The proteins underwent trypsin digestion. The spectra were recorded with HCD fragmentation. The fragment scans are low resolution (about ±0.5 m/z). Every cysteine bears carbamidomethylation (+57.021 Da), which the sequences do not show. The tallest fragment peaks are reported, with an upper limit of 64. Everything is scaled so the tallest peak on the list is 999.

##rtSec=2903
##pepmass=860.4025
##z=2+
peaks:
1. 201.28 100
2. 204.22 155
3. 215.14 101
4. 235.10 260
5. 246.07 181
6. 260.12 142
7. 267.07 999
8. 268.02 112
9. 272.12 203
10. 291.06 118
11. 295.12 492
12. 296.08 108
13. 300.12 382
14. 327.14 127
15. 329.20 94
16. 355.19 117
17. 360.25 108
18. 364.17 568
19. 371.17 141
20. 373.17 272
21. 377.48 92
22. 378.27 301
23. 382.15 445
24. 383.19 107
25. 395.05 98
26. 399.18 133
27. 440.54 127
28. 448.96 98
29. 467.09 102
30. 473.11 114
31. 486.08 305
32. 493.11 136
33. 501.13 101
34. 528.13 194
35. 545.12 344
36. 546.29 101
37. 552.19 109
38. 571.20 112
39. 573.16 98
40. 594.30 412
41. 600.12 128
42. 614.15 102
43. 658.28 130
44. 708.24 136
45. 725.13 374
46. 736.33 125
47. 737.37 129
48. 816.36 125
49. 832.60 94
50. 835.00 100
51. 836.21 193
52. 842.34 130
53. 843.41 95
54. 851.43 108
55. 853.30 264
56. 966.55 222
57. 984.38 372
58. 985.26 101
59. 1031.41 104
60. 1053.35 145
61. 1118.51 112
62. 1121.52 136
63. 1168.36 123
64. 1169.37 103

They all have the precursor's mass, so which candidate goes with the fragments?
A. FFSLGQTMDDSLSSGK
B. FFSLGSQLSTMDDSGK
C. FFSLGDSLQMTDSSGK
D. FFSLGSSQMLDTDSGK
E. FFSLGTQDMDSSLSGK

Final answer: C, FFSLGDSLQMTDSSGK. Matching the b and y ions to the spectrum gives 7 for A, 6 for B, 13 for C, 7 for D and 6 for E.

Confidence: very strong, 99%
Assigned peaks:
204.22,y2+
267.07,a2+
291.06,y3+
295.12,b2+
360.25,y4-H2O+
364.17,b3-H2O+
378.27,y4+
382.15,b3+
383.19,b3+ 13C
493.11,y5+
552.19,b5+
594.30,y6+
708.24,y7-NH3+
725.13,y7+
736.33,b7-H2O+
851.43,parent-H2O++
853.30,y8+
966.55,y9+
1053.35,y10+
1168.36,y11+
1169.37,y11+ 13C